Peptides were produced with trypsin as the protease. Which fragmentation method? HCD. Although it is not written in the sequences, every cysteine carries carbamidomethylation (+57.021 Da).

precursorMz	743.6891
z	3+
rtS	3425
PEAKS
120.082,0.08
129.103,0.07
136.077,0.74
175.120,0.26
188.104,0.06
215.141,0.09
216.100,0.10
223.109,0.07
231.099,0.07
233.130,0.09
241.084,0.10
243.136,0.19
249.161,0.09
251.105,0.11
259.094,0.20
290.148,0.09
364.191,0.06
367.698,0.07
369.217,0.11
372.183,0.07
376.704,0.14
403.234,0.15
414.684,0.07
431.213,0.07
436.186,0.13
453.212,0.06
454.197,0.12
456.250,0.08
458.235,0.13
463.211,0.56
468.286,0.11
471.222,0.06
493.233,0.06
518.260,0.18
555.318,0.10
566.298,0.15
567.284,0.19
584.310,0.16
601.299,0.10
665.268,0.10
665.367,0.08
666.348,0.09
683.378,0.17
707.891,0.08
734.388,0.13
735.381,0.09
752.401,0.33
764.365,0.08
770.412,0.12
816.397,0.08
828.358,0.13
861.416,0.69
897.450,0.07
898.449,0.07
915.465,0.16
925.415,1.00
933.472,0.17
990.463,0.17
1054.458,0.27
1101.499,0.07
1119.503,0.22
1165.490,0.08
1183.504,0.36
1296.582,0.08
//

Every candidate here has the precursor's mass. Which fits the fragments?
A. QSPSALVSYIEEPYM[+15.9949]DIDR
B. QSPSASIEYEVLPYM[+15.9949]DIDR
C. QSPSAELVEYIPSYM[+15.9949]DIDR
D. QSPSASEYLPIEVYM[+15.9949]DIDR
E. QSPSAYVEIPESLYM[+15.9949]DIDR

Answer A: QSPSALVSYIEEPYM[+15.9949]DIDR. Matched b and y ion counts: 17 for A, 10 for B, 8 for C, 8 for D and 8 for E.

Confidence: 99%
Ions assigned: 925.415 y7 | 136.077 immonium Y | 861.416 y7-64 | 463.211 y7^2+ | 1183.504 y9 | 752.401 b8-18 | 1054.458 y8 | 175.120 y1 | 1119.503 y9-64 | 259.094 internal EE | 567.284 b6-17 | 243.136 internal IE | 518.260 y4 | 683.378 b7 | 933.472 b9 | 990.463 y8-64 | 915.465 b9-18 | 584.310 b6 | 403.234 y3 | 566.298 b6-18 | 828.358 y6 | 770.412 b8 | 454.197 b5-17 | 468.286 internal PSALV | 369.217 internal PSAL | 251.105 internal SY | 216.100 b2 | 601.299 y5-64 | 555.318 internal PSALVS | 241.084 internal EE-18 | 290.148 y2 | 666.348 b7-17 | 215.141 internal IE-28 | 1296.582 y10 | 764.365 y6-64 | 1165.490 y9-18 | 665.367 b7-18 | 414.684 y6^2+ | 223.109 internal SY-28 | 231.099 internal EE-28 | 431.213 y7-64^2+ | 493.233 internal SYIE | 471.222 b5 | 188.104 a2 | 364.191 internal SYI | 453.212 b5-18